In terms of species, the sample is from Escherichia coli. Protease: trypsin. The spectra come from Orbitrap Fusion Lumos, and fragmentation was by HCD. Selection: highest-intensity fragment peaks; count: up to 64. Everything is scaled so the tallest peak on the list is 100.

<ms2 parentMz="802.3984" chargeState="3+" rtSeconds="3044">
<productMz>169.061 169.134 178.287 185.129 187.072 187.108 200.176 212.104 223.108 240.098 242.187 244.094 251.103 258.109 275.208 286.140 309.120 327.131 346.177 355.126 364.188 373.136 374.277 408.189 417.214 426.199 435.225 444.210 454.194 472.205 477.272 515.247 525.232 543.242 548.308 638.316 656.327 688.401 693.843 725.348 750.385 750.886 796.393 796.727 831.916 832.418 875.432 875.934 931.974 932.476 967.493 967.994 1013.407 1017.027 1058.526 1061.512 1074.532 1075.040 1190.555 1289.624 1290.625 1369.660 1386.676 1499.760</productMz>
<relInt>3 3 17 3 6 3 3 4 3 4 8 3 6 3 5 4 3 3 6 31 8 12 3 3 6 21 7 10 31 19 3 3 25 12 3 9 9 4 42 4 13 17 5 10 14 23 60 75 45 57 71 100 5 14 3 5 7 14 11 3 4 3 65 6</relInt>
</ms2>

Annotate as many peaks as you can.
ion	m/z
y(2)	275.208
y(3)	374.277
y(6)	688.401
y(8)	932.476
y(9)	1061.512
y(10)	1190.555
y(11)	1289.624
y(12)	1386.676
y(12)²⁺	693.843
y(13)	1499.760
y(13)²⁺	750.385
y(14)²⁺	831.916
y(15)²⁺	875.432
y(16)²⁺	931.974
y(17)²⁺	967.493
y(18)²⁺	1017.027
y(19)²⁺	1074.532
b(2)	187.072
b(3)	258.109
b(4)	373.136
b(5)	472.205
b(6)	543.242
b(7)	656.327
y(12)-NH3	1369.660
b(2)-H2O	169.061
b(3)-H2O	240.098
b(4)-H2O	355.126
b(5)-H2O	454.194
b(6)-H2O	525.232
b(7)-H2O	638.316
b(8)-H2O	725.348
a(5)	444.210
a(6)	515.247
prec-H2O³⁺	796.393
prec-NH3³⁺	796.727
AI internal	185.129
SY-CO internal	223.108
QD internal	244.094
SY internal	251.103
ADV internal	286.140
ISY-H2O internal	346.177
ISY internal	364.188
AISY internal	435.225
ISYL internal	477.272
y(13)²⁺ 13C	750.886
y(14)²⁺ 13C	832.418
y(15)²⁺ 13C	875.934
y(17)²⁺ 13C	967.994
y(19)²⁺ 13C	1075.040
y(11) 13C	1290.625

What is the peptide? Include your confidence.
EGADVAISYLPVEEEDAQDVKK
Assignment confidence: confident
Alternative assignments: none